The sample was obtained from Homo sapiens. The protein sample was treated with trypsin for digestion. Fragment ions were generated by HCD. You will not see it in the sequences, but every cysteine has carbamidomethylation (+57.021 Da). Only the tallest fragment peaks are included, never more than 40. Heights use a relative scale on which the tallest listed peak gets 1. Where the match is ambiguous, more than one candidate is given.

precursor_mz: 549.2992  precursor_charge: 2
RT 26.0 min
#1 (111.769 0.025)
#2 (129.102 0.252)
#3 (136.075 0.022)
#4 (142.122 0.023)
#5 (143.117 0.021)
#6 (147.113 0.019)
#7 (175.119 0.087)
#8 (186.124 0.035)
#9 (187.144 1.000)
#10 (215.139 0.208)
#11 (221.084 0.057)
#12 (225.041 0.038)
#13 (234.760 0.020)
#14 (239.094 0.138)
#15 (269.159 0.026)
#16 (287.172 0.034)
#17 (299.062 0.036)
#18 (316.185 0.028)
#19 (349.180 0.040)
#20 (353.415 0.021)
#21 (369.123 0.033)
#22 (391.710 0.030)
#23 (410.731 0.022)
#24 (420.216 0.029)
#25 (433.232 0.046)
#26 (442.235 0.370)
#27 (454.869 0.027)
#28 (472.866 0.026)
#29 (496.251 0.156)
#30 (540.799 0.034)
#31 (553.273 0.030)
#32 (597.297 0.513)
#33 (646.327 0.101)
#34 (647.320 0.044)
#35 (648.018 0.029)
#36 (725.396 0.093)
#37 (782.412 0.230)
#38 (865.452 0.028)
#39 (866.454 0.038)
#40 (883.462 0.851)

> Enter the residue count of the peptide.
It contains 10 residues.

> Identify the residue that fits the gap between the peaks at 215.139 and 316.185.
Difference 101.046, in line with threonine (T) (residue mass 101.048).

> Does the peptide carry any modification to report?
Modifications to report: none.

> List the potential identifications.
TITGKTFSSR - firm

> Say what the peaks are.
175.119 y1 | 349.180 y3 | 496.251 y4 | 597.297 y5 | 725.396 y6 | 782.412 y7 | 391.710 y7(2+) | 883.462 y8 | 442.235 y8(2+) | 215.139 b2 | 316.185 b3 | 865.452 y8-H2O | 433.232 y8-H2O(2+) | 187.144 a2 | 186.124 internal-GK | 269.159 internal-TGK-H2O | 287.172 internal-TGK

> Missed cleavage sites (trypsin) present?
After K5; 1 in total.

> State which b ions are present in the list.
b2 and b3.

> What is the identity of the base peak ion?
Peak at m/z 187.144, assigned a2: the first 2 residues (TI), charge 1+, minus CO.